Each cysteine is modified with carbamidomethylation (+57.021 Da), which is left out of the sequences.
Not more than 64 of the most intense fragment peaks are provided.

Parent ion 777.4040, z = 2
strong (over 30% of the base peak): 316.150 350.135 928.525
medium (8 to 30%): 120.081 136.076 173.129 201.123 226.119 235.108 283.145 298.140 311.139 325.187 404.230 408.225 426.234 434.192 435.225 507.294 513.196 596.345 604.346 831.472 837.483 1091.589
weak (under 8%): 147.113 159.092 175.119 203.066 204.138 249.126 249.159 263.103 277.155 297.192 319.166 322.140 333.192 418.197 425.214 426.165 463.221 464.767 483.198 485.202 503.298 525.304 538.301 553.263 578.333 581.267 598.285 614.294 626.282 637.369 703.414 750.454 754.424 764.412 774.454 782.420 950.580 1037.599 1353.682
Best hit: ISDFYPGAVTVAWK - 99%
Mods: none | Theoretical neutral mass: 1552.7926 Da | Precursor error: +0.6 ppm | Intensity explained: 73% | Measured neutral mass: 1552.793 Da | Order not shown by the fragments: I1-S2
Peak assignments: imm F at 120.081; imm Y at 136.076; y1 at 147.113; imm W at 159.092; a2 at 173.129; b2 at 201.123; SD internal at 203.066; PGA internal at 226.119; DF-CO internal at 235.108; DF internal at 263.103; FY-CO internal at 283.145; b3-H2O at 298.140; FY internal at 311.139; b3 at 316.150; PGAV internal at 325.187; y2 at 333.192; SDF internal at 350.135; y3 at 404.230; DFY internal at 426.165; PGAVT internal at 426.234; a4 at 435.225; b4 at 463.221; y9 2+ at 464.767; y4 at 503.298; SDFY internal at 513.196; PGAVTV internal at 525.304; a5 at 598.285; y5 at 604.346; b5 at 626.282; y6 at 703.414; y7 at 774.454; y8 at 831.472; y9 at 928.525; y10 at 1091.589; y12 at 1353.682

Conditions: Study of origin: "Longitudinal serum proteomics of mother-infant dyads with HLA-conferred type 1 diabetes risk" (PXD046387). The sample was taken from Homo sapiens. Sample conditions: material: cord blood serum; clinical group: HLA-conferred type 1 diabetes risk; time: birth. Cleavage enzyme: trypsin. Acquisition details: instrument Q Exactive HF, fragmentation HCD.